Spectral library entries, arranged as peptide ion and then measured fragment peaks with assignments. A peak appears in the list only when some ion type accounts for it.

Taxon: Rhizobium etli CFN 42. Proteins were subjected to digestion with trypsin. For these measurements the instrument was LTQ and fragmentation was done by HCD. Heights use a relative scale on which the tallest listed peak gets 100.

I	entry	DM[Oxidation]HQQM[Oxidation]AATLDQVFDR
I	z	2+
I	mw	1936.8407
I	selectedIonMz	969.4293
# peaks
110.0717[37] [imm(H)], 175.1196[79] [y1]
336.1313[32] [b3-CH4SO], 400.1299[25] [b3]
437.2167[24] [y3], 464.1922[24] [b4-CH4SO]
497.2500[9] [y8(2+)], 528.1897[29] [b4]
592.2530[11] [b5-CH4SO], 656.2501[8] [b5]
664.3450[60] [y5], 739.2894[9] [b6-CH4SO]
779.3714[25] [y6], 806.4009[27] [y14-CH4SO(2+)]
838.4019[56] [y14(2+)], 874.3238[12] [b7]
892.4565[30] [y7], 911.9154[21] [y15(2+)]
937.4310[100] [precursor-CH4SO(2+)], 960.9169[15] [precursor-NH3(2+)]
993.5040[57] [y8], 1064.5409[34] [y9]
1135.5730[73] [y10], 1218.6117[48] [y11-CH4SO]
1282.6122[11] [y11], 1346.6741[71] [y12-CH4SO]
1393.6440[13] [y12-NH3], 1410.6763[32] [y12]
1474.7314[30] [y13-CH4SO]
Assignment confidence: high, 99%